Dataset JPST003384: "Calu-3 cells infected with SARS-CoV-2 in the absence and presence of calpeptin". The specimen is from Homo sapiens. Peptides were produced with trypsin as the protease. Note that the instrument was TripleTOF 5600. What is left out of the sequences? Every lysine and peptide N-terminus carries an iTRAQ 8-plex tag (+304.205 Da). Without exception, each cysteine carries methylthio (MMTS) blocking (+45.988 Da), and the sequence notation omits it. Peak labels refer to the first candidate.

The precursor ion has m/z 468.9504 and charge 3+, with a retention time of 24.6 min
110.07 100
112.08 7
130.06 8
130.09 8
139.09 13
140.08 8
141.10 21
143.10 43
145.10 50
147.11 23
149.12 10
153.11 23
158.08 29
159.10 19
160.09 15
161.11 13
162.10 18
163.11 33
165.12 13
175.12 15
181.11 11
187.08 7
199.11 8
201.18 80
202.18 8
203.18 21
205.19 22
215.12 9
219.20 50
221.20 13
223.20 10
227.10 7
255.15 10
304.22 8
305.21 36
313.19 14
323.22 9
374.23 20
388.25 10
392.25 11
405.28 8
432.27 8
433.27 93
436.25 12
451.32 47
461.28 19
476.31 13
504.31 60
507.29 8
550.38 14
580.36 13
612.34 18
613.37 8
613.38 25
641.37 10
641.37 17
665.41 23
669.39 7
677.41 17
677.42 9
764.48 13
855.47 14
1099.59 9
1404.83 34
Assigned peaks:
451.32,y1
550.38,y2
665.41,y3
764.48,y4
433.27,b1
504.31,b2
641.37,b3
855.47,b5
374.23,y4-NH3++
476.31,a2
613.37,a3
110.07,imm. H
305.21,whole tag
Plausible peptides:
* QAHVDVK (0.99)
Calculated monoisotopic mass: 1403.8346 Da
Error: -3.7 ppm
Share of listed intensity explained: 34%
Neutral mass: 1403.829 Da
Order not fixed by the main ion series: none